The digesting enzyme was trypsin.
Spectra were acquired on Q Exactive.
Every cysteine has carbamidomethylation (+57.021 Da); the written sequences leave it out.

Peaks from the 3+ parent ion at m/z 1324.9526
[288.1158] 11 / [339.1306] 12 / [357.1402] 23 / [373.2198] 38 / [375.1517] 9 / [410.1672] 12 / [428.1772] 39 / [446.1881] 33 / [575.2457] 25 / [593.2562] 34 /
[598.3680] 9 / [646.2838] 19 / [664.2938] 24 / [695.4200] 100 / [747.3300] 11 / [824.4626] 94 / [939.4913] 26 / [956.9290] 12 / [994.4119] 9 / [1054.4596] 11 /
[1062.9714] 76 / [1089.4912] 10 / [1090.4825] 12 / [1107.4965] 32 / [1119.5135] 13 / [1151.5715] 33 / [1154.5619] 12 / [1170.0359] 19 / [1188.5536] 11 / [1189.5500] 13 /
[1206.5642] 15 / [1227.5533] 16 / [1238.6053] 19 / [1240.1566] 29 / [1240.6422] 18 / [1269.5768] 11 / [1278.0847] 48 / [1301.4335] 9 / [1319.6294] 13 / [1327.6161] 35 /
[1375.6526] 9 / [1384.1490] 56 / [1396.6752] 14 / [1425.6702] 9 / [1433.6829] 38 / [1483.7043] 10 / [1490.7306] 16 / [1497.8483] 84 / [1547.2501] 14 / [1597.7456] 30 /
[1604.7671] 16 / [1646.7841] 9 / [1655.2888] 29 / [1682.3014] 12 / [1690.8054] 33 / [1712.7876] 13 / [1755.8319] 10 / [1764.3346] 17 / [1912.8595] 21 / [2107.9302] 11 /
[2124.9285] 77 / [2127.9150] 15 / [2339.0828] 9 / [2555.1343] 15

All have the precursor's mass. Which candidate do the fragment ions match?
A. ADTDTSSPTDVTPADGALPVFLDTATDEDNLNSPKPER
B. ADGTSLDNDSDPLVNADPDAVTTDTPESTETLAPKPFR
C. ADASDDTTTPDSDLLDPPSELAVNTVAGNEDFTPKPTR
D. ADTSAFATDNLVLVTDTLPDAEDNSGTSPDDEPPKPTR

Answer: D (ADTSAFATDNLVLVTDTLPDAEDNSGTSPDDEPPKPTR).

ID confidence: confident
Assignments:
ion	m/z
b3	288.1158
b4-18	357.1402
y3	373.2198
b4	375.1517
b5-18	428.1772
b5	446.1881
b6-18	575.2457
b6	593.2562
y5	598.3680
b7-18	646.2838
b7	664.2938
y6	695.4200
b8-18	747.3300
y7	824.4626
y8	939.4913
y18^2	956.9290
b10	994.4119
y20-17^2	1054.4596
y20^2	1062.9714
b11-18	1089.4912
b11-18 13C	1090.4825
b11	1107.4965
y21^2	1119.5135
y10	1151.5715
y22^2	1170.0359
b12-18	1188.5536
b12-18 13C	1189.5500
b12	1206.5642
y23^2	1227.5533
y11	1238.6053
y24^2	1278.0847
y25^2	1327.6161
y26^2	1384.1490
y13	1396.6752
y27^2	1433.6829
y14	1483.7043
y29^2	1547.2501
y15	1597.7456
y30^2	1604.7671
y31-17^2	1646.7841
y31^2	1655.2888
y32-17^2	1682.3014
y32^2	1690.8054
y16	1712.7876
y33-17^2	1755.8319
y33^2	1764.3346
y18	1912.8595
y20	2124.9285
y22	2339.0828
y24	2555.1343